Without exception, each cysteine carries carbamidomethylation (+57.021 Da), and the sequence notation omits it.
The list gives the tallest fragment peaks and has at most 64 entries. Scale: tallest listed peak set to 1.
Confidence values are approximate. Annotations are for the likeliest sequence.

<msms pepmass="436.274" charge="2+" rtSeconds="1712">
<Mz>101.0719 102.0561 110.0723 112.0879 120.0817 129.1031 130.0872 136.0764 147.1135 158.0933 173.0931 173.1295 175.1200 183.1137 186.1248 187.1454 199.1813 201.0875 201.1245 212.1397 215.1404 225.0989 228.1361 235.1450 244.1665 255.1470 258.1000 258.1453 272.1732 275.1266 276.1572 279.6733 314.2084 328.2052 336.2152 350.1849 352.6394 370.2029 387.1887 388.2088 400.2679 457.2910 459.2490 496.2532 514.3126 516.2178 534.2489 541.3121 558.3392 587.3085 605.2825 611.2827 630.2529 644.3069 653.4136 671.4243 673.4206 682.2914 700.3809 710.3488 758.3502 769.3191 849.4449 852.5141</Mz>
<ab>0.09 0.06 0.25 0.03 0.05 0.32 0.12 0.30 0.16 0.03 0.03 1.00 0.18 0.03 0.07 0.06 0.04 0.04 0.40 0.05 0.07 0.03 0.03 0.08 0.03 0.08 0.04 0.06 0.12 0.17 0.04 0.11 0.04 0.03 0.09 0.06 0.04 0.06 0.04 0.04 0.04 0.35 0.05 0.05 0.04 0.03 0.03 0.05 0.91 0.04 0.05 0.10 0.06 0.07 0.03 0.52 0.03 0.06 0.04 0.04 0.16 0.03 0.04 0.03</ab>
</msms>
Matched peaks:
R-NH3 immonium	112.0879
y1-NH3	158.0933
a2	173.1295
y1	175.1200
b2-H2O	183.1137
int GK	186.1248
int IT-CO	187.1454
b2	201.1245
int IT	215.1404
y2-NH3	255.1470
y2	272.1732
y5++	279.6733
b3	314.2084
y6++	336.2152
y3	400.2679
y4	457.2910
y5-NH3	541.3121
y5	558.3392
y6-H2O	653.4136
y6	671.4243
Peptide: SLITGKPR - 0.99
Mods: none
Molecular formula: C38H70N12O11
Calculated monoisotopic mass: 870.5287 Da
Share of listed intensity explained: 57%
From protein: Hgt8p (HGT8, A0A1D8PG82)
Residues: 298-305
Species: Candida albicans
Observed mass: 870.533 Da

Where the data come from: The biological source of the sample is Candida albicans. Conditions of this sample: material: isolated mitochondria; extract: FASP trypsin digest. Digested with trypsin. Instrument used: LTQ Orbitrap Elite. Fragmentation used: HCD.